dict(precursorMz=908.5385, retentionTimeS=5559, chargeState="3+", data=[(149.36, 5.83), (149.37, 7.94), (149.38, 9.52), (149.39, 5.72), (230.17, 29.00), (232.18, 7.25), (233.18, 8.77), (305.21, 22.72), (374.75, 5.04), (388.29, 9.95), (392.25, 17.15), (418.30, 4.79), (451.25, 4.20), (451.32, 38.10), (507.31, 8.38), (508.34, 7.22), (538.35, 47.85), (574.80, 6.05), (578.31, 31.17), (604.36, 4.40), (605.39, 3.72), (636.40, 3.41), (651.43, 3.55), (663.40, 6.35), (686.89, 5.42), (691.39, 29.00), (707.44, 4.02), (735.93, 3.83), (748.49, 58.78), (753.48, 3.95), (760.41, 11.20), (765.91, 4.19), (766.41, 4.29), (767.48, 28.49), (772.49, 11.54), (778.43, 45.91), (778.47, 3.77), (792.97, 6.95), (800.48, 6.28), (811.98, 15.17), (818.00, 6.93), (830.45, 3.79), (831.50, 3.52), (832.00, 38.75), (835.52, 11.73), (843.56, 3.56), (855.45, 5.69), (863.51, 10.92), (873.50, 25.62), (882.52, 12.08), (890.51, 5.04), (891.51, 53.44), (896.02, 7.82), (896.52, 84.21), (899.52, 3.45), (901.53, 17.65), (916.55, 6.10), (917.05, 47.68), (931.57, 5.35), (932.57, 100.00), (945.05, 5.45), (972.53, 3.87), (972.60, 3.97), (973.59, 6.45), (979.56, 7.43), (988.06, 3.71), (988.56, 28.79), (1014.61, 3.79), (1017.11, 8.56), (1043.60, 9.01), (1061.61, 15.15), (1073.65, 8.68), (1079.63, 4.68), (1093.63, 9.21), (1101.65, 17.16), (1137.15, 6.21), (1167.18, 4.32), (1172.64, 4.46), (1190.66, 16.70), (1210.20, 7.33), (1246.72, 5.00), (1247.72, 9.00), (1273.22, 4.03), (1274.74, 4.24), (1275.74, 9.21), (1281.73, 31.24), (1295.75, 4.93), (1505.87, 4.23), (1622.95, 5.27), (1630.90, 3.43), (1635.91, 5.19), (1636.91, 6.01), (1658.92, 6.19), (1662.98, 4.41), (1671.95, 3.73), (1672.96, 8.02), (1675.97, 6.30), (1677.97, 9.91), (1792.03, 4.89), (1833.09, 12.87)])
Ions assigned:
451.32: y1
538.35: y2
651.43: y3
748.49: y4
374.75: y4²⁺
835.52: y5
932.57: y6
1061.61: y7
1190.66: y8
1622.95: y9
811.98: y9²⁺
1833.09: y11
917.05: y11²⁺
973.59: y12²⁺
1017.11: y13²⁺
1073.65: y14²⁺
392.25: b1
578.31: b3
691.39: b4
778.43: b5
891.51: b6
988.56: b7
1101.65: b8
767.48: b9²⁺
1662.98: b10
832.00: b10²⁺
1792.03: b11
896.52: b11²⁺
945.05: b12²⁺
1093.63: b15²⁺
1137.15: b16²⁺
1043.60: y7-H2O
1172.64: y8-H2O
760.41: b5-H2O
873.50: b6-H2O
979.56: b13-H2O²⁺
663.40: a4
863.51: a6
772.49: internal-PIK[+304.2071]E
901.53: internal-PIK[+304.2071]EE
305.21: cleaved tag
Top hit: [+304.2071]-SGEISLPIK[+304.2071]EEPSPISK[+304.2071] [very strong, 99%]
Modifications: a TMTpro tag on the N-terminus, a TMTpro tag on K9 and a TMTpro tag on K17 | Molecular formula: C104[13C]21H210N22[15N]6O37 | Precursor error: -0.1 ppm | Intensity explained: 71% | Bond coverage: 15 of 16 | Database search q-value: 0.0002 | Neutral mass: 2722.594 Da | Order not fixed by the main ion series: G2-E3

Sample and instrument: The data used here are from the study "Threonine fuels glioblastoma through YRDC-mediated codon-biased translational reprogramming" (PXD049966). The sample comes from Homo sapiens. The proteins were cleaved with trypsin. Tandem mass spectra were obtained on Orbitrap Fusion Lumos by means of HCD fragmentation.